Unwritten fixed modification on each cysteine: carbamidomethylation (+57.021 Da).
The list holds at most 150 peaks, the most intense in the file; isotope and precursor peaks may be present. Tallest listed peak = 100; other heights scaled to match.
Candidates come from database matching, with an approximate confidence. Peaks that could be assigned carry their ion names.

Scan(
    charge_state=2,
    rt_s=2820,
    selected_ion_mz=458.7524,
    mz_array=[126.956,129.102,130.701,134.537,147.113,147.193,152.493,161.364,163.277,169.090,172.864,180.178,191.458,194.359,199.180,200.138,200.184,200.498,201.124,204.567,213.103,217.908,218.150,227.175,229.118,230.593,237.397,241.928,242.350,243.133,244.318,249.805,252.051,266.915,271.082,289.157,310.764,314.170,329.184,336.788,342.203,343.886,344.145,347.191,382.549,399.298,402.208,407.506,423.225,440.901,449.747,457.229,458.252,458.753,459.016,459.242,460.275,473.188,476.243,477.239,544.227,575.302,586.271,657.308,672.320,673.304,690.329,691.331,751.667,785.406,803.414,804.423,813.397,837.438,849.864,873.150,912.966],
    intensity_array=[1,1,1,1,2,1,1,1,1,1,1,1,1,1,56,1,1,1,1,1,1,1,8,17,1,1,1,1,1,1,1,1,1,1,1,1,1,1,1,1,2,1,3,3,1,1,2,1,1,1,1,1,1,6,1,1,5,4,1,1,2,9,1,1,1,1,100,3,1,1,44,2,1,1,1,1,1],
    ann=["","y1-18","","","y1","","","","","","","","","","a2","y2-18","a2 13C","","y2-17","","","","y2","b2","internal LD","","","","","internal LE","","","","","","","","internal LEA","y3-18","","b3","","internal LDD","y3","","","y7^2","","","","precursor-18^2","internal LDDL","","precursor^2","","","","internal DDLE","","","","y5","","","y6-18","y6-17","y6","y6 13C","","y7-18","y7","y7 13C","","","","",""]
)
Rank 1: LLDDLEAK (prob. 99%)
Formula: C40H69N9O15
Monoisotopic mass: 915.4913 Da
Mass error: -1.2 ppm
Explained intensity: 90%
Cleavages seen: 6 of 7
Protein's organism: Schizosaccharomyces pombe
Neutral mass: 915.490 Da
Stretches of unproven order: D4-L5

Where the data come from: Organism: Schizosaccharomyces pombe. Sample conditions: strain: h- cwf28-TAP::KanMX4; genotype: Cwf28 C-terminally TAP-tagged; material: tandem affinity purification eluate from cells; treatment: bait: Cwf28-TAP; medium: YE + 5S, 32 °C; extract: tandem affinity purification, tryptic digest. Digested with trypsin. Instrument used: LTQ Orbitrap Elite. Fragmentation used: HCD.